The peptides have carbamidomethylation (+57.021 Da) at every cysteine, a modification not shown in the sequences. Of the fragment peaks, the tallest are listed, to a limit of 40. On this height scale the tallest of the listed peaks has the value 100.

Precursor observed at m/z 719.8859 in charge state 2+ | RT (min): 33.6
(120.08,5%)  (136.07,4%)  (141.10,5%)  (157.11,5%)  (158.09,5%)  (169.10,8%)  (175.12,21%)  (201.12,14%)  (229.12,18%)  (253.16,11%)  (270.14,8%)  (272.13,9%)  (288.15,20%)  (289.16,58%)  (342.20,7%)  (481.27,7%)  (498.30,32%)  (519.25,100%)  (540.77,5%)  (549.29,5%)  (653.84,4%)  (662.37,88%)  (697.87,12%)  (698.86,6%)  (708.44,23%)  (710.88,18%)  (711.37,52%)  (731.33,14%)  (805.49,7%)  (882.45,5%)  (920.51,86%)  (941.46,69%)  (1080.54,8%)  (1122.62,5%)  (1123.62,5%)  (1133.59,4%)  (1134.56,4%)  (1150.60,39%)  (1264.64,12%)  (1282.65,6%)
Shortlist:
1. DLLRPIPDTENR - 0.99
Modified residues: none
Elemental formula: C61H103N19O21
Precursor mass error: -0.2 ppm
Matched intensity: 85%
Protein match: Ubiquitin carboxyl-terminal hydrolase (usp-5, A0A8D9I6U5)
Position in protein: 479-490
Measured neutral mass: 1437.757 Da
Residues the ladder does not order: P5-I6, T9-E10
What each peak is: [(175.12, "y1"), (289.16, "y2"), (519.25, "y4"), (731.33, "y6"), (941.46, "y8"), (549.29, "y9++"), (662.37, "y11++"), (229.12, "b2"), (342.20, "b3"), (498.30, "b4"), (708.44, "b6"), (805.49, "b7"), (920.51, "b8"), (1150.60, "b10"), (1264.64, "b11"), (157.11, "y1-H2O"), (158.09, "y1-NH3"), (272.13, "y2-NH3"), (1080.54, "y9-NH3"), (481.27, "b4-NH3"), (201.12, "a2"), (710.88, "parent-H2O++"), (711.37, "parent-NH3++")]

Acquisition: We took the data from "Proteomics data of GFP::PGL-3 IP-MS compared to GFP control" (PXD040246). In terms of species, the sample is from Caenorhabditis elegans. Digestion: trypsin. Instrument used: Orbitrap Exploris 480. Fragmentation used: HCD.